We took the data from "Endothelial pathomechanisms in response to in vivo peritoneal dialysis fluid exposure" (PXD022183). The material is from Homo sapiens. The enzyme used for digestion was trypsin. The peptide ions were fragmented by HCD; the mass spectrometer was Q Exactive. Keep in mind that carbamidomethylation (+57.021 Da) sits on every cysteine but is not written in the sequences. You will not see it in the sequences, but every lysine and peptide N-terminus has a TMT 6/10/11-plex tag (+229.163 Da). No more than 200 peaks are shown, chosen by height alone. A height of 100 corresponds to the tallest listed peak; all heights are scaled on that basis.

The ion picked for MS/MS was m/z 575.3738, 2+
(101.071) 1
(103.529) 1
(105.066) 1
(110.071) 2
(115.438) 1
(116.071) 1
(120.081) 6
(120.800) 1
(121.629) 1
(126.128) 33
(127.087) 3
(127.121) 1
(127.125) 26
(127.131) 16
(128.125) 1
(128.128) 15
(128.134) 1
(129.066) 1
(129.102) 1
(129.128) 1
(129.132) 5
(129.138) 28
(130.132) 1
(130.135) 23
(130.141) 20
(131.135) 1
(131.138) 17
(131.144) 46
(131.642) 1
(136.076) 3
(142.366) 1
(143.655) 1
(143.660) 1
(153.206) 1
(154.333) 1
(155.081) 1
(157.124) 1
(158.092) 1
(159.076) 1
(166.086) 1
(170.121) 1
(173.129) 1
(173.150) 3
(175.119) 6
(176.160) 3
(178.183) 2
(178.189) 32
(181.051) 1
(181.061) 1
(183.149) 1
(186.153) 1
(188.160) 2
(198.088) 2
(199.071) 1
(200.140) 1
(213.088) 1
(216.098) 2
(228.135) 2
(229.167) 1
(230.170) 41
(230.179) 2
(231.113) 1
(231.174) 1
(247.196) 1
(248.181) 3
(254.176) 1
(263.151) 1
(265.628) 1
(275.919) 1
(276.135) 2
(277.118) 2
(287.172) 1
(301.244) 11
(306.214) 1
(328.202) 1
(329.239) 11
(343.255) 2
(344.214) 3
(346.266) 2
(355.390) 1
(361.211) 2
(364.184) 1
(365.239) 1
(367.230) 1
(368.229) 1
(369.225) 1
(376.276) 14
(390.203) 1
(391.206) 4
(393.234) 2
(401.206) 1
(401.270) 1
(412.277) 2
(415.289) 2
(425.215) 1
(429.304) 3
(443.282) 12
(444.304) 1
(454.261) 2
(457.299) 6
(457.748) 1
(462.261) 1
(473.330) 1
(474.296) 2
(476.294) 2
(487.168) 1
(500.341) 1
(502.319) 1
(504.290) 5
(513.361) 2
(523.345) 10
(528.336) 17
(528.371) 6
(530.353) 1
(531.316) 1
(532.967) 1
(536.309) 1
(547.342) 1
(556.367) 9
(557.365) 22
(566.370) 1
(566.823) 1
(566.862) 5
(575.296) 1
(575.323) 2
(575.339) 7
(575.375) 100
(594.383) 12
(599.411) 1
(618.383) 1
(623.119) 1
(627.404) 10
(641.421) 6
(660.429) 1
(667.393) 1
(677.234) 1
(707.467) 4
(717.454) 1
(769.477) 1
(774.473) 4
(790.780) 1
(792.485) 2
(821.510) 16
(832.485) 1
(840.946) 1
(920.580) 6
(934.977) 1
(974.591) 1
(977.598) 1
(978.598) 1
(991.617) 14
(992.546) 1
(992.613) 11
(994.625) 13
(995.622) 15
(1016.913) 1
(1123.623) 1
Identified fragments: 376.28 (y1), 523.35 (y2), 594.38 (y3), 821.51 (y6), 329.24 (b1), 457.30 (b3), 556.37 (b4), 627.40 (b5), 774.47 (b6), 367.23 (y5-NH3 2+), 301.24 (a1), 429.30 (a3), 528.37 (a4), 599.41 (a5), 566.37 (prec-H2O 2+), 566.86 (prec-NH3 2+), 575.38 (prec 2+), 228.14 (int AGV), 120.08 (immonium F), 230.17 (tag ion), 126.13 (reporter ion), 127.12 (reporter ion), 127.13 (reporter ion), 127.13 (reporter ion), 128.13 (reporter ion), 128.13 (reporter ion), 128.13 (reporter ion), 129.13 (reporter ion), 129.13 (reporter ion), 129.14 (reporter ion), 130.13 (reporter ion), 130.14 (reporter ion), 130.14 (reporter ion), 131.14 (reporter ion), 131.14 (reporter ion), 131.14 (reporter ion), 231.17 (tag ion isotope)
Best hit: VAGVAFK
How sure: fairly high, 90%
Chemical formula: C49[13C]8H94N10[15N]2O12
Monoisotopic mass: 1148.7323 Da
Precursor error: +0.6 ppm
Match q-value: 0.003
Protein: T-complex protein 1 subunit eta (CCT7, Q99832)
Residues: 211-217
Specificity: one end was not made by the enzyme